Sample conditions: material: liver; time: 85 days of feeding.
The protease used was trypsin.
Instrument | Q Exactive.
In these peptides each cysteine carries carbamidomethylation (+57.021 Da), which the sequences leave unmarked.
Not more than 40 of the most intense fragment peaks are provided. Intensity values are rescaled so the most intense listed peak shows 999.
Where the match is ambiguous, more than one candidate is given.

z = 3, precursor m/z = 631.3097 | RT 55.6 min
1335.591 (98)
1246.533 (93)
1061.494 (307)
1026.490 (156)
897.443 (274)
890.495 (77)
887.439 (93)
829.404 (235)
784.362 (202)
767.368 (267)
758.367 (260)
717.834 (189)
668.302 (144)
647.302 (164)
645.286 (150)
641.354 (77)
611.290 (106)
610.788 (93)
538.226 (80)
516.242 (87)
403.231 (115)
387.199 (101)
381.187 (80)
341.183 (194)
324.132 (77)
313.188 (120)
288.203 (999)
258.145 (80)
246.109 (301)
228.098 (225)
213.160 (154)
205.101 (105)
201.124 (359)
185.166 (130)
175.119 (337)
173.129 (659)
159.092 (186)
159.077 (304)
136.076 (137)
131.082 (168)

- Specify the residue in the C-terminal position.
  Arginine (R).

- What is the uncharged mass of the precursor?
  The expression (m/z − 1.00728) × 3 evaluates to 1890.907 Da.

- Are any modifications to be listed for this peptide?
  No, none to report.

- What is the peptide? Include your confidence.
  TGSIVVDGHELHEDDLR
Certainty: 99%

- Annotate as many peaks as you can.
  288.203 = y2, 173.129 = int SI-CO, 201.124 = int SI, 175.119 = y1, 159.077 = b2, 246.109 = b3, 897.443 = y7, 767.368 = y13²⁺, 758.367 = y13-H2O²⁺, 228.098 = b3-H2O, 784.362 = y6, 341.183 = b4-H2O, 717.834 = y12²⁺, 131.082 = a2, 647.302 = y5, 1026.490 = y8, 213.160 = int IV, 668.302 = y11²⁺, 185.166 = int IV-CO, 403.231 = y3, 611.290 = y10²⁺ iso1, 1335.591 = y11, 610.788 = y10²⁺, 258.145 = int GSI, 324.132 = int GHE